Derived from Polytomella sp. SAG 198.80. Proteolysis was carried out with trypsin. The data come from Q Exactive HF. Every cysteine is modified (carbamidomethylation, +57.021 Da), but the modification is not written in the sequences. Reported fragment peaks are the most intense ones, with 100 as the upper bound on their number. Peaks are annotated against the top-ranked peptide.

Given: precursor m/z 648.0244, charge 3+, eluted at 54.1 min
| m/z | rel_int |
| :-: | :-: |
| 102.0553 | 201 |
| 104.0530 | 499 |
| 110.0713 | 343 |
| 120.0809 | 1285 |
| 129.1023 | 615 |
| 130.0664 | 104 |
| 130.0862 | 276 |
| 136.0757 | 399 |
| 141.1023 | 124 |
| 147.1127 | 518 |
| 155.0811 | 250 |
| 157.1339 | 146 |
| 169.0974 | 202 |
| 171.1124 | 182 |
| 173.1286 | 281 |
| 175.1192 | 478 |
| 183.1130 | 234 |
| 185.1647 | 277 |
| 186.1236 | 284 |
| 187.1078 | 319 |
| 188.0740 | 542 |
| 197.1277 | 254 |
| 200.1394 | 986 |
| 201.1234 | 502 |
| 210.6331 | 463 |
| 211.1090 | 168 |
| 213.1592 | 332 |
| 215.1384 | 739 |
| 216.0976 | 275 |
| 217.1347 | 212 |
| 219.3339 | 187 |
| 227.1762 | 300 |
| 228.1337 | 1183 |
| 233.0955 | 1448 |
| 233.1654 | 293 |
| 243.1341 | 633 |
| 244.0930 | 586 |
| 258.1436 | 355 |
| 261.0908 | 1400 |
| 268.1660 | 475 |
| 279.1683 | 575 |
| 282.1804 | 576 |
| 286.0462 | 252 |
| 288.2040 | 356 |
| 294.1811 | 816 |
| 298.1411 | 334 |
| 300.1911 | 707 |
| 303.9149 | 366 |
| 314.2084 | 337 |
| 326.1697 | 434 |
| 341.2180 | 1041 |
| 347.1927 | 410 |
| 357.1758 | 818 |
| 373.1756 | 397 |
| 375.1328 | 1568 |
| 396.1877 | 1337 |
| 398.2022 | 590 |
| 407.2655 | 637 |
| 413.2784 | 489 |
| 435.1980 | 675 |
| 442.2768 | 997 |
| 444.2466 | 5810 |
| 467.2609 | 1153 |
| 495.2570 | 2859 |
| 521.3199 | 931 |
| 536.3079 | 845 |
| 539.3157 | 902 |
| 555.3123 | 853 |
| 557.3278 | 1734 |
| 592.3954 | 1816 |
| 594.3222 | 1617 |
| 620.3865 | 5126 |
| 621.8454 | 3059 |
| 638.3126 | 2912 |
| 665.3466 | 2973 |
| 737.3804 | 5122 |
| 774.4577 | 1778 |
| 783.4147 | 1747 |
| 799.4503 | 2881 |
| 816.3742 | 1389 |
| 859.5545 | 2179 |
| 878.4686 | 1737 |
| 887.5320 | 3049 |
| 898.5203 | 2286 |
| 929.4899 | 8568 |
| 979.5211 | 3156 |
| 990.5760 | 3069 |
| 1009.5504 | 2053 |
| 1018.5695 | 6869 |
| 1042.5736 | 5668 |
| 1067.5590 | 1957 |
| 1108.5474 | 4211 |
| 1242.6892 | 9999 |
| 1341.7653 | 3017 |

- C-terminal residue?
  Lysine (K).

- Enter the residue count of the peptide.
  Its length is 17 residues.

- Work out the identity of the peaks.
  * 102.0553 = imm. E
* 104.0530 = imm. M
* 129.1023 = y1-H2O
* 130.0664 = y2-NH3++
* 130.0862 = y1-NH3
* 147.1127 = y1
* 233.0955 = a2
* 258.1436 = y2-H2O
* 261.0908 = b2
* 279.1683 = y5++
* 282.1804 = LPA internal
* 298.1411 = PAE internal
* 300.1911 = IVS internal
* 314.2084 = SLI internal
* 341.2180 = NLI internal
* 347.1927 = y3
* 357.1758 = ENL internal
* 375.1328 = b3
* 413.2784 = LIVS internal
* 444.2466 = y4
* 539.3157 = y5-H2O
* 557.3278 = y5
* 621.8454 = y11++
* 929.4899 = y8
* 1042.5736 = y9
* 1242.6892 = y11
* 1341.7653 = y12

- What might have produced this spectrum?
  {"MENLIVSLIDEKLPAEK": "99%"}
Likely also present: IEPPSNVVETNVEELFK, 3+, precursor 648.67. Ions: b2 243.1341, y2 294.1811, y3 407.2655, y4 536.3079, b6 638.3126, y5 665.3466, b7 737.3804, y9 1108.5474